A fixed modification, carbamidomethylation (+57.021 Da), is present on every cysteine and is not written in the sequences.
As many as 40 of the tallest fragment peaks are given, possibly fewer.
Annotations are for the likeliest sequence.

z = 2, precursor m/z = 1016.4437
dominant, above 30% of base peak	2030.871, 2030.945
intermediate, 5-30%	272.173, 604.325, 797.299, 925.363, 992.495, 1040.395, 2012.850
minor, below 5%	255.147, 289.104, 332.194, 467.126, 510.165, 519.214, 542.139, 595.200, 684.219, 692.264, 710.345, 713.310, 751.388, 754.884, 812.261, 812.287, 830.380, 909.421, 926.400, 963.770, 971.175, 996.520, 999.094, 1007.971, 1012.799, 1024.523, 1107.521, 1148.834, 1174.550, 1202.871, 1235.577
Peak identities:
272.173: y2 +PR
604.325: y5 +NFA
751.388: y6 +F
992.495: y9 +PGS
1107.521: y10 +D
1235.577: y11 +Q
684.219: b5
797.299: b6 +L
925.363: b7 +Q
1040.395: b8 +D
255.147: y2-17
Candidate: [Carbamyl]-AYDCMLQDPGSFNFAPR (speculative)
Neutral mass: 2030.873 Da

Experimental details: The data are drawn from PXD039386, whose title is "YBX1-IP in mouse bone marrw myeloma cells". organism=Mus musculus. Sample details: material: bone marrow myeloma cells; treatment: immunoprecipitation with anti-YBX1 antibody; extract: YBX1 immunoprecipitate, in-gel trypsin digest. The digest was prepared with trypsin. Recorded with CID fragmentation (instrument: Q Exactive HF).